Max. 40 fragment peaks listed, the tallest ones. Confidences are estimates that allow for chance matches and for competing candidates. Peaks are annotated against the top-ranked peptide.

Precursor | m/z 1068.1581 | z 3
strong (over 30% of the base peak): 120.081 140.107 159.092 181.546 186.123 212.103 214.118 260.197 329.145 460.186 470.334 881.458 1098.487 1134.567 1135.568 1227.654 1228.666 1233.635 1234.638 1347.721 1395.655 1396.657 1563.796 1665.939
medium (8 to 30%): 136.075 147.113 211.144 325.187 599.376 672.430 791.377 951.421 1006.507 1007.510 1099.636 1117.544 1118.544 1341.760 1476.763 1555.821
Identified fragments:
| m/z | ion |
|---|---|
| 1396.657 | y12 isotope |
| 1395.655 | y12 |
| 1098.487 | y9 |
| 120.081 | immonium F |
| 460.186 | b3 |
| 212.103 | int(GGP) |
| 159.092 | immonium W |
| 951.421 | y8 |
| 136.075 | immonium Y |
| 325.187 | int(VQP) |
| 1117.544 | b20-H2O++ |
ID: (+57.02)-LEC(+57.02)GGGPWGNKGYFVQPTVFSNVTDEMR
Estimated probability: 0.30
Not ruled out: another sequence or form 0.70

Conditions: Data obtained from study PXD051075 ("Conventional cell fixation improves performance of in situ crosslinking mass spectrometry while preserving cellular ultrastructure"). The study's record names Escherichia coli and Homo sapiens. Sample conditions: strain: A549; material: cells; treatment: no fixation; dose: 1 mM labeling reagent; time: 30 min labeling; medium: Ham's F-12K with 10% FBS. For digestion, trypsin was used. Fragmentation: HCD; instrument: Orbitrap Eclipse.